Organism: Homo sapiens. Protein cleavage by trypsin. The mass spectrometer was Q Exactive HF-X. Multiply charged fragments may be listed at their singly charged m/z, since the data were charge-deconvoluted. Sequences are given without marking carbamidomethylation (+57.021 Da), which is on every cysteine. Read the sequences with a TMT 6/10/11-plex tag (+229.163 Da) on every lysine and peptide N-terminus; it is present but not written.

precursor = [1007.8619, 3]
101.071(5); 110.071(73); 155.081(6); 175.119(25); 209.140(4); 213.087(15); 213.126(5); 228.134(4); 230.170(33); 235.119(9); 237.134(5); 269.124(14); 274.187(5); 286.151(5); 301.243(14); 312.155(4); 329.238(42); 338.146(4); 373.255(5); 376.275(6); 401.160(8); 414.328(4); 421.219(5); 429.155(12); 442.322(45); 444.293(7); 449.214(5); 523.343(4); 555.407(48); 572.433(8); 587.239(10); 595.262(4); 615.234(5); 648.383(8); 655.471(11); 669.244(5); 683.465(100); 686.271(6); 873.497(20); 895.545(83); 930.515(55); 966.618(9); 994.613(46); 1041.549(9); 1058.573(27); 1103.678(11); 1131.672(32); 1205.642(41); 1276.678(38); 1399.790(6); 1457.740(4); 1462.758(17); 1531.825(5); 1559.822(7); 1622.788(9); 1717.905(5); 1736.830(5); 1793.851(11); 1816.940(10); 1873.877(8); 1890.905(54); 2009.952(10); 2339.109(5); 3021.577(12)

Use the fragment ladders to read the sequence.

A precursor at m/z 1007.8619 with charge 3+ means a neutral mass of 3020.564 Da.

y-ion ladder, read starting at the C-terminus, from H2O plus a proton (19.018):
y1 175.119: +156.101 = R
y2 274.187: +99.068 = V
y3 373.255: +99.068 = V
y4 444.293: +71.038 = A
y6 648.383: +204.090 = maybe F + G; order not shown
y8 873.497: +225.114 = maybe P + Q; order not shown
y9 930.515: +57.018 = G
y10 1058.573: +128.058 = Q
y11 1205.642: +147.069 = F
y12 1276.678: +71.036 = A
y13 1462.758: +186.080 = W
y14 1622.788: +160.030 = C(+57.02)
y15 1736.830: +114.042 = N
y16 1793.851: +57.021 = G
y17 1890.905: +97.054 = P
y? 2339.109: +448.204 = a gap (residues unknown)
MH+ - last y ion: 682.46 = a gap (residues unknown)

The b ladder begins at 1.007 (a proton) and is read from the N-terminus:
b1 329.238: +328.231 = V with the terminal +229.16
b2 442.322: +113.084 = L/I
b3 555.407: +113.085 = L/I
b4 683.465: +128.058 = Q
b6 895.545: +212.080 = maybe D + P; order not shown
b7 994.613: +99.068 = V
b8 1131.672: +137.059 = H
b? 1399.790: +268.118 = maybe H + M; order not shown
b? 1559.822: +160.032 = C(+57.02)
b? 1816.940: +257.118 = maybe A + W, or E + Q; order not shown

The steps fix VLLQ[gap 212.080]VHPGNCWAFQG[gap 225.114][gap 204.090]AVVR, where a mass stands for residues that they leave open. Any L could be I.

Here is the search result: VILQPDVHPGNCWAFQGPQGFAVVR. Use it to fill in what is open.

PD accounts for the 212.080 gap (calc. 212.080).
PQ accounts for the 225.114 gap (calc. 225.111).
GF accounts for the 204.090 gap (calc. 204.090).
Peptide mass: 3020.565 Da (calculated).

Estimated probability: 99%
Fragment matches: {"175.119": "y1", "274.187": "y2", "373.255": "y3", "444.293": "y4", "648.383": "y6", "873.497": "y8", "930.515": "y9", "1058.573": "y10", "1205.642": "y11", "1276.678": "y12", "1462.758": "y13", "1622.788": "y14", "1736.830": "y15", "1793.851": "y16", "1890.905": "y17", "2339.109": "y21", "329.238": "b1", "442.322": "b2", "555.407": "b3", "683.465": "b4", "895.545": "b6", "994.613": "b7", "1131.672": "b8", "1399.790": "b11", "1559.822": "b12", "1816.940": "b14", "1041.549": "y10-NH3", "1873.877": "y17-NH3", "301.243": "a1", "414.328": "a2", "655.471": "a4", "966.618": "a7", "1103.678": "a8", "1531.825": "a12", "3021.577": "parent", "155.081": "internal-PG", "209.140": "internal-VH-CO", "213.087": "internal-PD", "235.119": "internal-HP", "237.134": "internal-VH", "269.124": "internal-PGN", "312.155": "internal-PDV", "429.155": "internal-PGNC", "449.214": "internal-PDVH", "615.234": "internal-PGNCW", "686.271": "internal-PGNCWA", "101.071": "imm. Q", "110.071": "imm. H", "230.170": "cleaved tag"}